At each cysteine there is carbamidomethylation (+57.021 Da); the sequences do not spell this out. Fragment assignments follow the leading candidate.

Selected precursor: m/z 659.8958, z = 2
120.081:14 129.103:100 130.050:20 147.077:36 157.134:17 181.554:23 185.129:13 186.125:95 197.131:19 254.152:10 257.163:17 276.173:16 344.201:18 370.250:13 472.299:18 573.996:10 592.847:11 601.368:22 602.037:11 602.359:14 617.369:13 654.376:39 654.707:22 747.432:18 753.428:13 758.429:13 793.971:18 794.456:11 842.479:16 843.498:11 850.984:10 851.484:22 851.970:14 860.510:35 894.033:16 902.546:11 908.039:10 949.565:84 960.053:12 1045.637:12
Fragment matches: 753.43: y6, 949.57: y8, 185.13: b2, 370.25: b4, 157.13: a2, 120.08: imm F
Sequence: LAGKPVFKFQLA [fairly confident, 90%]
Theoretical neutral mass: 1317.7809 Da; Precursor mass error: -2.9 ppm; Bonds covered: 3 of 11; Species: Homo sapiens; Order not shown by the fragments: L1-A2, G3-K4, P5-V6, F7-A12

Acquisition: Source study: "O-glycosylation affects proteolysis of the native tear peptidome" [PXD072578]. The sample was sourced from Homo sapiens. Experimental condition: material: tear fluid; extract: endogenous peptides (10 kDa filtrate). The peptides were analyzed without enzymatic digestion. Acquisition details: instrument Orbitrap Eclipse, fragmentation HCD.